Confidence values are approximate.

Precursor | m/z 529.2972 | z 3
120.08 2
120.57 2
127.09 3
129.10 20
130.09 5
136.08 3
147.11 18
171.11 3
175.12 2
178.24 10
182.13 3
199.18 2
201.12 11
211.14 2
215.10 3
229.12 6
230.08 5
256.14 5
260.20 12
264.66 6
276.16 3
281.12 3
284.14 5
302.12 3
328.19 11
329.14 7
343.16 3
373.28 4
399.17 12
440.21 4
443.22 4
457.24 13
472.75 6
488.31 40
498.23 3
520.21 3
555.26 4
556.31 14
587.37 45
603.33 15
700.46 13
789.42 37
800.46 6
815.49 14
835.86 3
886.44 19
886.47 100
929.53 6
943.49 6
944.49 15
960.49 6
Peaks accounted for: y1 +K (147.11), y2 +I (260.20), y3 +I (373.28), y4 +D (488.31), y5 +V (587.37), y6 +L (700.46), y7 +D (815.49), y8 +N (929.53), b4 (457.24), b4++ (229.12), b5 +V (556.31), b8 +TND (886.44), y1-H2O (129.10), y1-NH3 (130.09), b2-NH3 (211.14), b4-NH3 (440.21), DLV internal (328.19), NDV internal (329.14), NDL internal (343.16), DLVD internal (443.22)
Sequence: VKNDVTNDLVDIIK
Certainty: secure
Other candidates: none
Formula: C69H120N18O24 | Theoretical neutral mass: 1584.8723 Da | Mass error: -1.6 ppm | Explained intensity: 47% | Backbone bonds with an ion: 10 of 13

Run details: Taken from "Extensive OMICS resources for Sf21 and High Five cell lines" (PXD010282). The study's record names Spodoptera frugiperda and Trichoplusia ni. The proteins had been digested by trypsin. The peak lists were processed by MaxQuant, which moves fragments of known charge to their 1+ m/z.